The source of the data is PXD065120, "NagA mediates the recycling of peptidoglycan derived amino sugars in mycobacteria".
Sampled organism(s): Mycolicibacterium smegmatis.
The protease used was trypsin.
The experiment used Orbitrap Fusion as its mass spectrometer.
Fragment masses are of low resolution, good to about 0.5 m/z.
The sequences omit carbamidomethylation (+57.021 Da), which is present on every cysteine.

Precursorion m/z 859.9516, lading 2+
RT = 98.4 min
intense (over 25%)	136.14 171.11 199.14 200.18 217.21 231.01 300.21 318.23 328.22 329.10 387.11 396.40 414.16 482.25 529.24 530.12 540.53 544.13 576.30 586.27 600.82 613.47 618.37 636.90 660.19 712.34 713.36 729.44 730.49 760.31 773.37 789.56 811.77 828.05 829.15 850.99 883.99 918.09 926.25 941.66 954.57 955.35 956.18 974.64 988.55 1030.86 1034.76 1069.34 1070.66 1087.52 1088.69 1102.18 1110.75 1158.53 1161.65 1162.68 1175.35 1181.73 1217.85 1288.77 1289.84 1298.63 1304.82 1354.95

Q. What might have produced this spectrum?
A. SETIAEFIDALEKPR
Posterior probability: 99%
Runners-up: none

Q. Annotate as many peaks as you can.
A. 529.24 [y(4)]; 713.36 [y(6)]; 941.66 [y(8)]; 1088.69 [y(9)]; 1217.85 [y(10)]; 1288.77 [y(11)]; 217.21 [b(2)]; 318.23 [b(3)]; 199.14 [b(2)-H2O]; 300.21 [b(3)-H2O]; 760.31 [b(7)-H2O]; 850.99 [prec-H2O²⁺]; 1289.84 [y(11) iso1]